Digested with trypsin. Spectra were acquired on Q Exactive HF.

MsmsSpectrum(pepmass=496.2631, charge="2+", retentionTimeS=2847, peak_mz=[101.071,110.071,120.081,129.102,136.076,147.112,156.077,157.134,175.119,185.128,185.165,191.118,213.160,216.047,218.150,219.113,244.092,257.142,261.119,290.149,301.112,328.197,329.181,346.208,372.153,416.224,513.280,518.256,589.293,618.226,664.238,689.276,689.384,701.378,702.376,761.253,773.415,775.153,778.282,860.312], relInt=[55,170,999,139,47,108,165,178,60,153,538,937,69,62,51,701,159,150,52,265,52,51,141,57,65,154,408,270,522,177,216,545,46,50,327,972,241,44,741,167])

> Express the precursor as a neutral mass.
First m/z − 1.00728, then × 2: 990.512 Da.

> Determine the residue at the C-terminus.
Residue: lysine (K).

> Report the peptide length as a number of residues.
The peptide has 10 residues.

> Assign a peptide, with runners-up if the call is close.
AFALAGDQAK
ID confidence: very high, 99%
Next best: nothing close

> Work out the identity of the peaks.
101.071 = imm. Q, 120.081 = imm. F, 129.102 = y1-H2O, 147.112 = y1, 157.134 = internal AL-CO, 185.128 = internal AL, 191.118 = a2, 218.150 = y2, 219.113 = b2, 244.092 = internal DQ, 290.149 = b3, 301.112 = internal GDQ, 328.197 = y3-H2O, 329.181 = y3-NH3, 346.208 = y3, 372.153 = internal AGDQ, 513.280 = b6-H2O, 518.256 = y5, 589.293 = y6, 702.376 = y7, 773.415 = y8

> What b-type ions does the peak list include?
b2 and b3.

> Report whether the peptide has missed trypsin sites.
Count: 0.

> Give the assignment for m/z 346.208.
For m/z 346.208, the assignment is y3: the last 3 residues (QAK), charge 1+.

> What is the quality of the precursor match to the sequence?
Error in ppm: -1.8 (calculated m/z 496.2640).